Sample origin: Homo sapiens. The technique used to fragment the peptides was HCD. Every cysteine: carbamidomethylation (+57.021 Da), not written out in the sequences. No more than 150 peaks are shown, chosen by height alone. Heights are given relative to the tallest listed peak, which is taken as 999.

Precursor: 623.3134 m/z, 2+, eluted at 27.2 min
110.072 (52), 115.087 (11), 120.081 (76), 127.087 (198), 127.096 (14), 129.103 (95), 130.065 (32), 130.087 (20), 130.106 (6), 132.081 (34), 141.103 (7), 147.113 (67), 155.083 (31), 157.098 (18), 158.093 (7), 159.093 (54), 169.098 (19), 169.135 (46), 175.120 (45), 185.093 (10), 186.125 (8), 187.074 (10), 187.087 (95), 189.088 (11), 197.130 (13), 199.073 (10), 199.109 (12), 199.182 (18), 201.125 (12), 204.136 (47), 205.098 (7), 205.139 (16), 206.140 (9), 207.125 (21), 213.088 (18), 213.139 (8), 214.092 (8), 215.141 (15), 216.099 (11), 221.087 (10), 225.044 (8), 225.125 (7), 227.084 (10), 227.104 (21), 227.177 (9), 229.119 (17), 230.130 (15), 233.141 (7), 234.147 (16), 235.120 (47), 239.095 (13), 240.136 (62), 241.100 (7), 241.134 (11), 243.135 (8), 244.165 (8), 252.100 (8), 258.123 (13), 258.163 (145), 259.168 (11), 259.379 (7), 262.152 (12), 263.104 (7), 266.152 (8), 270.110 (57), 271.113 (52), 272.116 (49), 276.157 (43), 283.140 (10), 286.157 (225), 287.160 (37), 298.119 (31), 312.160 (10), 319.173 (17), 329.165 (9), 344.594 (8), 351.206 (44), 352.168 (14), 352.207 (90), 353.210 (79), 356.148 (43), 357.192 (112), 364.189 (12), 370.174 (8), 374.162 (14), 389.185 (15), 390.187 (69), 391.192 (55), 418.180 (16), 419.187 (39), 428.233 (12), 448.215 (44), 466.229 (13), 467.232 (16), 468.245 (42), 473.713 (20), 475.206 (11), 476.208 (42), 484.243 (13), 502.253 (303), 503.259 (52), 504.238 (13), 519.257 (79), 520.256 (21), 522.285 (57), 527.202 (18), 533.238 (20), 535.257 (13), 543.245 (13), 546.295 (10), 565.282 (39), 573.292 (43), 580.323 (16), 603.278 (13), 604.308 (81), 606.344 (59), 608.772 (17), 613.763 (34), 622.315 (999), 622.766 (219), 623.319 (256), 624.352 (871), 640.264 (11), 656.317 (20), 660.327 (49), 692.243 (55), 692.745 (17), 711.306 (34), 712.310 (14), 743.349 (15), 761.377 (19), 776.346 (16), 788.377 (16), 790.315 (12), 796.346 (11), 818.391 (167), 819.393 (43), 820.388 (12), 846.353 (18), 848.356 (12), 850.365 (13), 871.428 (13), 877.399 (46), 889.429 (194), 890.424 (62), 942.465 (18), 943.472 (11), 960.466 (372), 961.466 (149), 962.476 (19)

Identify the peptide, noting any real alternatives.
VWAAGTSAPEEK
Est. probability: 0.99

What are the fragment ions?
129.103 -> y1-H2O, 130.087 -> y1-NH3, 130.106 -> y1-H2O isotope, 141.103 -> internal-AP-CO, 147.113 -> y1, 159.093 -> imm. W, 169.098 -> internal-AP, 189.088 -> internal-TS, 199.109 -> internal-PE-CO, 227.104 -> internal-PE, 230.130 -> internal-WA-CO, 258.123 -> internal-WA, 258.163 -> a2, 259.168 -> a2 isotope, 276.157 -> y2, 286.157 -> b2, 287.160 -> b2 isotope, 329.165 -> internal-WAA, 356.148 -> internal-PEE, 357.192 -> b3, 428.233 -> b4, 484.243 -> y4-H2O, 502.253 -> y4, 503.259 -> y4 isotope, 573.292 -> y5, 660.327 -> y6, 761.377 -> y7, 818.391 -> y8, 819.393 -> y8 isotope, 871.428 -> y9-H2O, 889.429 -> y9, 942.465 -> y10-H2O, 943.472 -> y10-H2O isotope, 960.466 -> y10, 961.466 -> y10 isotope, 962.476 -> y10 2nd isotope

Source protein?
Serine/threonine-protein phosphatase 6 regulatory subunit 2 (PPP6R2, O75170), residues 738 to 749.

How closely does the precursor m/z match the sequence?
The theoretical m/z is 623.3091, which gives an error of +6.8 ppm.

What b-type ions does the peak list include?
b2, b3 and b4.

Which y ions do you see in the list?
y1, y2, y4, y5, y6, y7, y8, y9 and y10.